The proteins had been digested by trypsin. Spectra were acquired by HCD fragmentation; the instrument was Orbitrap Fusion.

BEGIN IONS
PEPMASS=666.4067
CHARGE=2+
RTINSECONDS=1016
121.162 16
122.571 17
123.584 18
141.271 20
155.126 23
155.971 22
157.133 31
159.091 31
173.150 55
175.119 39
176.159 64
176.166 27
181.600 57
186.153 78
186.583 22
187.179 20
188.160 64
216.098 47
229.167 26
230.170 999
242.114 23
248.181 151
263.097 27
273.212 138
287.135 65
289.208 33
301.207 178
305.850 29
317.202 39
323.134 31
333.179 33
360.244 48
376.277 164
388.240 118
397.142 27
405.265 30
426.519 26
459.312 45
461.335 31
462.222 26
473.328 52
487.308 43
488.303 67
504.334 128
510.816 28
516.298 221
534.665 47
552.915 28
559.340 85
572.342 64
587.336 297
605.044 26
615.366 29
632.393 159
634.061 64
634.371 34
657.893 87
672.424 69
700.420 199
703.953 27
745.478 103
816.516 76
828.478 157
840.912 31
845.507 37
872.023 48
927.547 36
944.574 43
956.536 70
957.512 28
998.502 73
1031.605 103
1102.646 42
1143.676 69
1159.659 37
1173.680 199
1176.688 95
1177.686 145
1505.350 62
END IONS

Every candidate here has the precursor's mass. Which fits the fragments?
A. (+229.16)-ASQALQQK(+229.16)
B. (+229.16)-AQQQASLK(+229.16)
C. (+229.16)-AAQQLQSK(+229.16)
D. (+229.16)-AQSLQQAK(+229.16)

Candidate A: (+229.16)-ASQALQQK(+229.16).

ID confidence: 0.99
Peak identities: int. SQ = 216.098, tag ion = 230.170, a1 = 273.212, int. SQA = 287.135, b1 = 301.207, a2 = 360.244, y1 = 376.277, b2 = 388.240, y2-17 = 487.308, a3 = 488.303, y2 = 504.334, b3 = 516.298, a4 = 559.340, b4 = 587.336, y3-17 = 615.366, y3 = 632.393, parent-17^2+ = 657.893, a5 = 672.424, b5 = 700.420, y4 = 745.478, y5 = 816.516, b6 = 828.478, y6-17 = 927.547, y6 = 944.574, b7 = 956.536, y7 = 1031.605